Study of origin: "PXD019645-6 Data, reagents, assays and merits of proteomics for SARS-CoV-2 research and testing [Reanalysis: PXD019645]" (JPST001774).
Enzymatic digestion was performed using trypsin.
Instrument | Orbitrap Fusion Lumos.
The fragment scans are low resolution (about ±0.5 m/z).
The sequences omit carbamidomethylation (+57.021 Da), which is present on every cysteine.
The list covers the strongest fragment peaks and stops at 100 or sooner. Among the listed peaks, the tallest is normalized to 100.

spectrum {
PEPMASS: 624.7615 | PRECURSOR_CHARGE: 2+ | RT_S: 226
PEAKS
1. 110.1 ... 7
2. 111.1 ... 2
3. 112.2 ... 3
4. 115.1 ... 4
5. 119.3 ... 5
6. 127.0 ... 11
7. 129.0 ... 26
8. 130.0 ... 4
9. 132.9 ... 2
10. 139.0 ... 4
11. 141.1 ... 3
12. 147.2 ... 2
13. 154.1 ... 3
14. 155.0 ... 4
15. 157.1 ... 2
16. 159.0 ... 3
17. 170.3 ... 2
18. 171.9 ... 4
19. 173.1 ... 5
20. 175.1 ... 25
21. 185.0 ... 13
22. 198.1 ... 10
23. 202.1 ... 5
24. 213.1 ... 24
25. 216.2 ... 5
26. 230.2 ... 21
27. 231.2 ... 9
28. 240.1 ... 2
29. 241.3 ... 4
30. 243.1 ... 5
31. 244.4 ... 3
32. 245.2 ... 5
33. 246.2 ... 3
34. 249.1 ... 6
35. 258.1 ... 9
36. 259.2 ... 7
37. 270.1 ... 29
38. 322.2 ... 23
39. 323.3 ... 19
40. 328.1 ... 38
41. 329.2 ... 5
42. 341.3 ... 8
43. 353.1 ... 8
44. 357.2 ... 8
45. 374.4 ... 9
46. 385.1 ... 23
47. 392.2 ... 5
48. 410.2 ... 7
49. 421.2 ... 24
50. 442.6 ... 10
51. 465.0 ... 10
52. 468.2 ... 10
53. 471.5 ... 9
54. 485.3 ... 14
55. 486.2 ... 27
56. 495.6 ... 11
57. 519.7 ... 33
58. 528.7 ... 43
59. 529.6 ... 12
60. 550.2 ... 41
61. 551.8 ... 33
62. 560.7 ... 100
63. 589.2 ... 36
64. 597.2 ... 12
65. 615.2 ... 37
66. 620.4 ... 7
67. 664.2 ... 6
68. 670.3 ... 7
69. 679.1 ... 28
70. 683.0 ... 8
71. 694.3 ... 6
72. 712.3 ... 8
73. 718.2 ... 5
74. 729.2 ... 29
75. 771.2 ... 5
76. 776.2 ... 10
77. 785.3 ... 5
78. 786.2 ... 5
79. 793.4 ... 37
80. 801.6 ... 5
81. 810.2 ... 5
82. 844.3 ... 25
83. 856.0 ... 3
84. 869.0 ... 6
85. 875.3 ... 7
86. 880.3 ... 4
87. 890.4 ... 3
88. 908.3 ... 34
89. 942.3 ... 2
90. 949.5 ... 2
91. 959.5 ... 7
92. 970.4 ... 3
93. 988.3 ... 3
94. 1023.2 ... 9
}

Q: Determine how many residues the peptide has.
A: Residue count: 11.

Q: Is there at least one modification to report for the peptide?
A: Yes. Modification entry: oxidation on M10.

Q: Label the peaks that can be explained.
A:
| m/z | ion |
|---|---|
| 129.0 | b2 |
| 157.1 | y1-18 |
| 175.1 | y1 |
| 198.1 | a3 |
| 322.2 | y2 |
| 421.2 | y3 |
| 550.2 | y4 |
| 560.7 | y9^2 |
| 589.2 | y10^2 |
| 776.2 | y6-17 |
| 793.4 | y6 |
| 810.2 | b8-18 |
| 890.4 | y7-18 |
| 908.3 | y7 |

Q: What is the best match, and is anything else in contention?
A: AGPDDNEEVM[+15.9949]R (confidence 99%)

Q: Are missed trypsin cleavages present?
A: No, none.

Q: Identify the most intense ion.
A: m/z 560.7, ion y9^2, the last 9 residues (PDDNEEVMR), charge 2+.

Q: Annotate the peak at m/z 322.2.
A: m/z 322.2 represents y2, namely the last 2 residues (MR), charge 1+.

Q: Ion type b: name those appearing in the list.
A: b2.